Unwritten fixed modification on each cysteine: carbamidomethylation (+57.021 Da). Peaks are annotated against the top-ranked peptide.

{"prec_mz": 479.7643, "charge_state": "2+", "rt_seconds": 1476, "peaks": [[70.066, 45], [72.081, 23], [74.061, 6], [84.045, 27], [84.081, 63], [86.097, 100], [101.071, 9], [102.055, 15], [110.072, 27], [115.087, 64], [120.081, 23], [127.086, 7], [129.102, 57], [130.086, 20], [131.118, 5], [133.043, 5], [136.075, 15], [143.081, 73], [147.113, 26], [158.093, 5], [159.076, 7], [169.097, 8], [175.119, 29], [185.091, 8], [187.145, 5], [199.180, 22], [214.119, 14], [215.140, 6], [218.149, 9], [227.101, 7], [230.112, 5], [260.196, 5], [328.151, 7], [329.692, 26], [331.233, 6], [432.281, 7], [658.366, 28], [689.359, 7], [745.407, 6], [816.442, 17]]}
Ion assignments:
70.066  imm. P
74.061  imm. T
84.045  imm. E-H2O
84.081  imm. K-NH3
86.097  imm. L/I
102.055  imm. E
115.087  a2
129.102  y1-H2O
130.086  y1-NH3
143.081  b2
147.113  y1
159.076  internal AS
185.091  internal SP
187.145  internal TL-CO
214.119  b3
215.140  internal TL
218.149  y2
227.101  internal PE
230.112  internal AAS
328.151  internal PET
329.692  y6 2+
331.233  y3
432.281  y4
745.407  y7
816.442  y8
Peptide: AAASPETLAK
Probability correct: 99%
Modifications: none
Theoretical neutral mass: 957.5131 Da
Cleavages seen: 7 of 9
Neutral mass: 957.514 Da
Order taken from the database: P5-E6

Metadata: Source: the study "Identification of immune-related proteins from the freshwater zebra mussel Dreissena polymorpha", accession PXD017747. The sample derives from Dreissena polymorpha. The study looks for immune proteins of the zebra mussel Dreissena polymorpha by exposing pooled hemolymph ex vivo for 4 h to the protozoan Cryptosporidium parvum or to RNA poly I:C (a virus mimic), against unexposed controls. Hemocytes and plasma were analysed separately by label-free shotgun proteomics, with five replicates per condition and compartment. The proteins underwent trypsin digestion. The data come from Q Exactive HF.